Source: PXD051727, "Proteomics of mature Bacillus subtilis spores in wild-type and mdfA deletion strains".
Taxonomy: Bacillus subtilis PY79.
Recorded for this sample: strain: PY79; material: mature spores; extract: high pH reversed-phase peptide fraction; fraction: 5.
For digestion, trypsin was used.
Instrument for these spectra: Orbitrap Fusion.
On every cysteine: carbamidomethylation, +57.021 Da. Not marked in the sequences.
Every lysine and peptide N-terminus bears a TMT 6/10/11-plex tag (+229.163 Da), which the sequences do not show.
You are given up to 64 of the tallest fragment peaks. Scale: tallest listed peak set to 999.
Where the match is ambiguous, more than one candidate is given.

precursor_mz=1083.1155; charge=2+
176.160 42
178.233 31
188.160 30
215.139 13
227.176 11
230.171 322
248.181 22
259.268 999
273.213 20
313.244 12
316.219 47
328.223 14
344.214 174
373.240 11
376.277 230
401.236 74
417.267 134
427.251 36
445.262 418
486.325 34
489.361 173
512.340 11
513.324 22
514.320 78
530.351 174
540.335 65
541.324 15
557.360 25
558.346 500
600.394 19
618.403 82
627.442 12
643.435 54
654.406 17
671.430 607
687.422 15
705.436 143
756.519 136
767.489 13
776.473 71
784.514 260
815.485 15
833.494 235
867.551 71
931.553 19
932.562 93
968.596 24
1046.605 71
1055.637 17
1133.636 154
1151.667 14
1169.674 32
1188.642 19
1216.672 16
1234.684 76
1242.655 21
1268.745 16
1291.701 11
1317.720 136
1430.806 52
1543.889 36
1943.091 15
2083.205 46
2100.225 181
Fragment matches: 376.277 (y(1) +K); 489.361 (y(2) +L); 618.403 (y(3) +E); 705.436 (y(4) +S); 776.473 (y(5) +A); 833.494 (y(6) +G); 932.562 (y(7) +V); 1046.605 (y(8) +N); 1133.636 (y(9) +S); 1234.684 (y(10) +T); 344.214 (b(1) +N); 445.262 (b(2) +T); 558.346 (b(3) +I); 671.430 (b(4) +L); 784.514 (b(5) +I); 931.553 (b(6) +M(ox)); 600.394 (y(3)-18); 687.422 (y(4)-18); 815.485 (y(6)-18); 1216.672 (y(10)-18); 1317.720 (y(11)-64); 1430.806 (y(12)-64); 1543.889 (y(13)-64); 427.251 (b(2)-18); 540.335 (b(3)-18); 541.324 (b(3)-17); 654.406 (b(4)-17); 767.489 (b(5)-17); 867.551 (b(6)-64); 968.596 (b(7)-64); 1055.637 (b(8)-64); 1169.674 (b(9)-64); 1268.745 (b(10)-64); 316.219 (a(1)); 417.267 (a(2)); 530.351 (a(3)); 643.435 (a(4)); 756.519 (a(5)); 215.139 (int(TI)); 227.176 (int(IL)); 328.223 (int(TIL)); 230.171 (whole tag)
Peptide matches:
1. NTILIM(ox)TSNVGASELK, confident
PTMs: oxidation on M6; Molecular formula: C88[13C]8H167N21[15N]2O30S; Calculated monoisotopic mass: 2164.2179 Da; Precursor error: -0.7 ppm; Matched intensity: 74%; Protein: Negative regulator of genetic competence ClpC/MecB (clpC, P37571); Residues: 651-666; Stretches of unproven order: none